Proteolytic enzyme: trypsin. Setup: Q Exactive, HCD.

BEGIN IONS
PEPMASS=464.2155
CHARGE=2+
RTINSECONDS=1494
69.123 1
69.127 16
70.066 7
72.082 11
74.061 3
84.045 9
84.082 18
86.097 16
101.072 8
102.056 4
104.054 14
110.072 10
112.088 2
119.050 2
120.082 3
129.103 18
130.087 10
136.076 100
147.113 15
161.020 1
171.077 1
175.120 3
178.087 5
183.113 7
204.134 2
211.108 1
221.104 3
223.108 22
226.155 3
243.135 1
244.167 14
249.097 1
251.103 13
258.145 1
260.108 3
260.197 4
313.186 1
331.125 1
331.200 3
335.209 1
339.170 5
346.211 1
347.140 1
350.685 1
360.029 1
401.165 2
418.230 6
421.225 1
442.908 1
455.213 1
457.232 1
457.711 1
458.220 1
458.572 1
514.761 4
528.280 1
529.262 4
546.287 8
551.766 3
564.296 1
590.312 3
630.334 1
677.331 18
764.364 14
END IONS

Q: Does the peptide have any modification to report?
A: Nope.

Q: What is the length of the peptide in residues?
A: 8 residues.

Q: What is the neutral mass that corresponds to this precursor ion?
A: It is 926.416 Da, since (m/z − 1.00728) × 2 gives that value.

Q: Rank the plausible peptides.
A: YSMQSSPK, probability 99%

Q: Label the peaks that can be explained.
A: 136.076 [imm Y], 223.108 [a2], 677.331 [y6], 129.103 [y1-H2O], 84.082 [imm K-NH3], 147.113 [y1], 244.167 [y2], 764.364 [y7], 104.054 [imm M], 251.103 [b2], 130.087 [y1-NH3], 84.045 [imm Q-NH3], 101.072 [imm Q], 546.287 [y5], 70.066 [imm P], 418.230 [y4], 339.170 [y6 2+], 529.262 [y5-NH3], 331.200 [y3], 260.108 [internal-MQ], 226.155 [y2-H2O], 528.280 [y5-H2O], 455.213 [p-H2O 2+], 347.140 [internal-SMQ], 313.186 [y3-H2O]

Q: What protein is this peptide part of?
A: Cathepsin D (Ctsd, P18242), residues 55 to 62.

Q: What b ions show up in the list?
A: b2.

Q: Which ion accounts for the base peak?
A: The peak at m/z 136.076 is imm Y: the immonium ion of tyrosine.